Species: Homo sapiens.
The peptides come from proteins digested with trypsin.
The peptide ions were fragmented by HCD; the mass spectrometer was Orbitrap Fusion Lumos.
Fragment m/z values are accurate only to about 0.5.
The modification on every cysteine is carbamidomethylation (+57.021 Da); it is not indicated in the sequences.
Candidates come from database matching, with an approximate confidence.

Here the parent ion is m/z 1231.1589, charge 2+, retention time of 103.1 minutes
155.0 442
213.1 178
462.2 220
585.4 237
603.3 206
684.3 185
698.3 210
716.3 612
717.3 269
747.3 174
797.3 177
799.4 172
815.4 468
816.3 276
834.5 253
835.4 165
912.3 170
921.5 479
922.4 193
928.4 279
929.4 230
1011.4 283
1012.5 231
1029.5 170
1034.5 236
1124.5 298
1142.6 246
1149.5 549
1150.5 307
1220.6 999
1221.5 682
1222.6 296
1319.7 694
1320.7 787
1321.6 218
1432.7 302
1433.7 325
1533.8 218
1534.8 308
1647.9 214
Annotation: {"y4": 462.2, "y7": 747.3, "y8": 834.5, "y9": 921.5, "y10": 1034.5, "y11": 1149.5, "y12": 1220.6, "y13": 1319.7, "y14": 1432.7, "y15": 1533.8, "b2": 213.1, "b7": 716.3, "b8": 815.4, "b9": 928.4, "b10": 1029.5, "b11": 1142.6, "b7-H2O": 698.3, "b8-H2O": 797.3, "b10-H2O": 1011.4, "b11-H2O": 1124.5, "b7 isotope": 717.3, "b8 isotope": 816.3, "y8 isotope": 835.4, "y9 isotope": 922.4, "b10-H2O isotope": 1012.5, "y11 isotope": 1150.5, "y12 isotope": 1221.5, "y14 isotope": 1433.7}
Peptide: VLMDEGAVLTLVADLSSATLDISK
How sure: near certain, 99%
Precursor error: -0.0 ppm
Bonds covered: 13 of 23
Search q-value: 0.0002
Species: Homo sapiens